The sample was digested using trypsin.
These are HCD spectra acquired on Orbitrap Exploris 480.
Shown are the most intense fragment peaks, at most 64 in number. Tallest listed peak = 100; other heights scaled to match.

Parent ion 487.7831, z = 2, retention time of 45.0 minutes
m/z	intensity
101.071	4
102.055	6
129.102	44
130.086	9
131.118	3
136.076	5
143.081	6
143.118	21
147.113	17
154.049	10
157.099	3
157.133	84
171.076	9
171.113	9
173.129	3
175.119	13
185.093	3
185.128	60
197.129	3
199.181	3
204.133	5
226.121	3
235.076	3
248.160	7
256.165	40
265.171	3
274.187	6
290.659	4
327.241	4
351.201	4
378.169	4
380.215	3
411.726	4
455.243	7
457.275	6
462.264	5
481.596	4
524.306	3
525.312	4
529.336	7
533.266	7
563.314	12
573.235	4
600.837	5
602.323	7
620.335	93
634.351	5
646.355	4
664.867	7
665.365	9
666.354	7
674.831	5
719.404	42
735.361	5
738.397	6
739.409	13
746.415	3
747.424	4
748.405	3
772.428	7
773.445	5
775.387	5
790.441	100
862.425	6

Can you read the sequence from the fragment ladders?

Precursor (2+) at m/z 487.7831: neutral mass 973.552 Da.

y-ion ladder, read starting at the C-terminus, from H2O plus a proton (19.018):
y1 175.119: +156.101 = R
y2 274.187: +99.068 = V
y4 462.264: +188.077 = a gap that could be G + M, or S + T
y5 563.314: +101.050 = T
y6 620.335: +57.021 = G
y7 719.404: +99.069 = V
y8 790.441: +71.037 = A
MH+ exceeds the last y ion by 184.12, corresponding to a gap that could be A + L/I

b ions, from the N-terminus, starting at a proton (1.007):
b2 185.128: +184.121 = a gap that could be A + L/I
b3 256.165: +71.037 = A

Combined: (184.121 Da)AVGT(188.077 Da)VR. These steps give only the mass of each gap.

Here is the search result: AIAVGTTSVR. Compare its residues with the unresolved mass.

184.121 = AI (calculated 184.121)
188.077 = TS (calculated 188.080)
The peptide's calculated mass is 973.556 Da.

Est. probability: 0.99
Peaks accounted for:
ion	m/z
internal-AV-CO	143.118
a2	157.133
internal-AV	171.113
y1	175.119
b2	185.128
b3	256.165
y2	274.187
y7-H2O^2	351.201
y4	462.264
y5	563.314
y6-H2O	602.323
y6	620.335
y7	719.404
y8-H2O	772.428
y8	790.441